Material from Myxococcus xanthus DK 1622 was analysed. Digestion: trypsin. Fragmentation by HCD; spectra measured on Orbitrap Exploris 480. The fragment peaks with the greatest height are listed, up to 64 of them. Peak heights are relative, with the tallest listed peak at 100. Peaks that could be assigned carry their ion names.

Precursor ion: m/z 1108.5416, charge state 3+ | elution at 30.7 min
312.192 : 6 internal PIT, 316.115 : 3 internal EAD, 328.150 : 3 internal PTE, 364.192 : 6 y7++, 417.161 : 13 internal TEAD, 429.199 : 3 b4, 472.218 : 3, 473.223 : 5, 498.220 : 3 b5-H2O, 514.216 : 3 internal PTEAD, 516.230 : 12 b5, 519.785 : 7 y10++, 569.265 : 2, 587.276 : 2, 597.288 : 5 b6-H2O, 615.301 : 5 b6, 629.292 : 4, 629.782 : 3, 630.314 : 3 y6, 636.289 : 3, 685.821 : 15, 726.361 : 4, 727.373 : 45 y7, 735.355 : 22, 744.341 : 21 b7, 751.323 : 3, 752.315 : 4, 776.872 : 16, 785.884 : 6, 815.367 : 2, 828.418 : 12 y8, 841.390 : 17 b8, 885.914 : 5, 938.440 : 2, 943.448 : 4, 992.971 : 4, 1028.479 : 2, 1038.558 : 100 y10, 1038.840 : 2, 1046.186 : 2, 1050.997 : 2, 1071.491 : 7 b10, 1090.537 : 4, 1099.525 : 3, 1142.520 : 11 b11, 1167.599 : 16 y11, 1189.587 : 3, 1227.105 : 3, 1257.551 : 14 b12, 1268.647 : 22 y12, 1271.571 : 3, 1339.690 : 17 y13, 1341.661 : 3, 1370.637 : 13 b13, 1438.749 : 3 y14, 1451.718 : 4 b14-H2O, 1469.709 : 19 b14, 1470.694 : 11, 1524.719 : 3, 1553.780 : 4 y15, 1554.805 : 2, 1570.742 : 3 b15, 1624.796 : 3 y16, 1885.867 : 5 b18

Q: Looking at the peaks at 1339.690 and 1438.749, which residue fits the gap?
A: Observed 99.059, residue mass 99.068, matched to valine (V).

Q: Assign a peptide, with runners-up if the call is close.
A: TPTESVEPTEADIVTEADVATEPITPPESAAR
Confidence: 98%

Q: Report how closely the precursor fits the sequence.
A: The mass error is +2.7 ppm, as the calculated m/z is 1108.5386.

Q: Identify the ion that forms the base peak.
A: The annotation at m/z 1038.558 is y10, which stands for the last 10 residues (PITPPESAAR), charge 1+.

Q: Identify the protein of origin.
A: Valine--tRNA ligase (valS, Q1D3Z2), residues 947 to 978.